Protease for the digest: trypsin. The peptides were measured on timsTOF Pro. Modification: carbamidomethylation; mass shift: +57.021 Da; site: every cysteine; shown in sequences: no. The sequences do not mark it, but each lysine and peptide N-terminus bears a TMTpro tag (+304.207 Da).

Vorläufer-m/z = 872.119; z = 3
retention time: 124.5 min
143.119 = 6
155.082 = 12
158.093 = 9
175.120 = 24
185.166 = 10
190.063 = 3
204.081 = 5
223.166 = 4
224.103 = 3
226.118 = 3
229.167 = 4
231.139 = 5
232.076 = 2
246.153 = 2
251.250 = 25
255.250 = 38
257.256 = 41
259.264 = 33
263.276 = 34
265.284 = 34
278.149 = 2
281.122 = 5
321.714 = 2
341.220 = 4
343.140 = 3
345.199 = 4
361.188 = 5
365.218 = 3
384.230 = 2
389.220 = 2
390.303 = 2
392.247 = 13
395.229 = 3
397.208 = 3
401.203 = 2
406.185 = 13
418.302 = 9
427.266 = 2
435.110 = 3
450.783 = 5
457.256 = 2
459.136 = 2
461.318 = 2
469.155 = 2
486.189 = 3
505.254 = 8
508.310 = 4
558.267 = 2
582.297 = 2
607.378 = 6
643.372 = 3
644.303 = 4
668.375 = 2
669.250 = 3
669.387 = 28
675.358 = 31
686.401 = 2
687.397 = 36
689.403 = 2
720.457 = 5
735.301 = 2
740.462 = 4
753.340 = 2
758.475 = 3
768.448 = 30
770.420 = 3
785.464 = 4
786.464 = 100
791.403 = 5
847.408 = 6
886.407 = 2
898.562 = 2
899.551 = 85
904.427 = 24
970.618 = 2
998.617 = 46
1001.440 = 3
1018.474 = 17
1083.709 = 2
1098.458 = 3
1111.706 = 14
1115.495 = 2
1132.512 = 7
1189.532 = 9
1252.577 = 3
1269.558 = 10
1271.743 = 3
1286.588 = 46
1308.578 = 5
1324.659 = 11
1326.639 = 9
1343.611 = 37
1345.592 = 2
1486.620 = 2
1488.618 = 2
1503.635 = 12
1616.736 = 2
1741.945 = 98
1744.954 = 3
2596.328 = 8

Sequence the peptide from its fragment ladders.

The precursor appears at m/z 872.119 with charge 3+; its neutral mass is 2613.335 Da.

y series (read from the C-terminus; start 19.018, water plus a proton):
y1 175.120: +156.102 = R
y2 246.153: +71.033 = A
y3 406.185: +160.032 = C(+57.02)
y4 505.254: +99.069 = V
y6 675.358: +170.104 = a gap (could be A + V, or G + L/I, in either order)
y8 847.408: +172.050 = a gap (could be D + G, in either order)
y9 904.427: +57.019 = G
y10 1018.474: +114.047 = N
y11 1132.512: +114.038 = N
y12 1189.532: +57.020 = G
y13 1286.588: +97.056 = P
y14 1343.611: +57.023 = G
y15 1503.635: +160.024 = C(+57.02)
y16 1616.736: +113.101 = L/I
MH+ - last y ion: 997.61 = a gap, not read here

The b series is read from the N-terminus and starts from a proton (1.007):
b1 392.247: +391.240 = S with the terminal +304.21
b? 687.397: +295.150 = a gap, not read here
b? 786.464: +99.067 = V
b? 899.551: +113.087 = L/I
b? 998.617: +99.066 = V
b? 1111.706: +113.089 = L/I
b? 1271.743: +160.037 = C(+57.02)

That gives S(295.150 Da)VLVLCGPGNNG(172.050 Da)(170.104 Da)VCAR; these steps do not settle the rest. L is written for L/I.

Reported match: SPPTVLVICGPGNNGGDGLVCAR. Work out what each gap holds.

295.150: PPT, 295.153 by calculation
172.050: GD, 172.048 by calculation
170.104: GL, 170.106 by calculation
The peptide's calculated mass is 2613.333 Da.

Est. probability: 99%
Matched peaks:
- y1, 175.120
- y2, 246.153
- y3, 406.185
- y4, 505.254
- y6, 675.358
- y8, 847.408
- y9, 904.427
- y10, 1018.474
- y11, 1132.512
- y12, 1189.532
- y13, 1286.588
- y14, 1343.611
- y15, 1503.635
- y16, 1616.736
- b1, 392.247
- b4, 687.397
- b5, 786.464
- b6, 899.551
- b7, 998.617
- b8, 1111.706
- b9, 1271.743
- y1-NH3, 158.093
- y9-H2O, 886.407
- y10-NH3, 1001.440
- y11-NH3, 1115.495
- y13-NH3, 1269.558
- y15-NH3, 1486.620
- b4-H2O, 669.387
- b5-H2O, 768.448
- a5, 758.475
- a7, 970.618
- a8, 1083.709
- int GP, 155.082
- int CA-CO, 204.081
- int CA, 232.076
- int PPTV, 395.229
- int PPTVL, 508.310
- int PPTVLV, 607.378